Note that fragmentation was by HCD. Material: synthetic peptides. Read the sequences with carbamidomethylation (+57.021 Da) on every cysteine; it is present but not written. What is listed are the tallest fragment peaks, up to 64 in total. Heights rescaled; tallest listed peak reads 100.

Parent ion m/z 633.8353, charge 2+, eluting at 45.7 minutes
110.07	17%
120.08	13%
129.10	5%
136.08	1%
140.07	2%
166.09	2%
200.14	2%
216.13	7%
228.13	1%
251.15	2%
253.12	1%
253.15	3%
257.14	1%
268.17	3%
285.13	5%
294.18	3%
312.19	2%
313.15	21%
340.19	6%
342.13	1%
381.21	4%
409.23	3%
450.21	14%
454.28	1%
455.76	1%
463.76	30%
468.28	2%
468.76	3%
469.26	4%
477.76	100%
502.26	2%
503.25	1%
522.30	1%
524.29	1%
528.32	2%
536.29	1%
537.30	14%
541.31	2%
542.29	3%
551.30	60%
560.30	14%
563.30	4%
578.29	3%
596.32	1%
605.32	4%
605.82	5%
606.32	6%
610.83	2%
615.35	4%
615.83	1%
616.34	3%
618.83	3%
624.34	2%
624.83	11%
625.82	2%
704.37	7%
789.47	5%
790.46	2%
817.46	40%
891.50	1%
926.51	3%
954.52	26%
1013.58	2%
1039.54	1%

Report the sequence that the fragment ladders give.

Since the precursor at m/z 633.8353 has charge 2+, its neutral mass is 1265.656 Da.

y ions read from the C-terminal end; the starting point is water plus a proton (19.018):
y1 166.09: +147.07 = F
y2 313.15: +147.06 = F
y3 450.21: +137.06 = H
y4 563.30: +113.09 = L/I
Delta (MH+ - last y): 703.36 = a gap that this step does not resolve

Series: b; read from: N-terminus; start: a proton (1.007):
b(n) 454.28: +453.27 = a gap that this step does not resolve
b(n) 541.31: +87.03 = S
b(n) 704.37: +163.06 = Y
b(n) 817.46: +113.09 = L/I
b(n) 954.52: +137.06 = H
From the final b ion to the full peptide (MH+, water subtracted): 294.13 = tentatively F + F

Together the steps give [453.27]SYLHFF, with each open stretch written as its mass. Leu and Ile weigh the same, so both are written L.

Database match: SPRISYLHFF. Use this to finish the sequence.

The gap of 453.27 is SPRI, calculated 453.270.
Whole peptide: calculated 1265.656 Da, measured 1265.656.

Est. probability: 99%
Fragment assignments:
166.09	y1+
313.15	y2+
450.21	y3+
563.30	y4+
454.28	b4+
541.31	b5+
704.37	b6+
817.46	b7+
409.23	b7++
954.52	b8+
477.76	b8++
551.30	b9++
468.76	b8-H2O++
542.29	b9-H2O++
624.83	prec-H2O++
251.15	int LH
257.14	int HF-CO
285.13	int HF
110.07	imm(H)
120.08	imm(F)
136.08	imm(Y)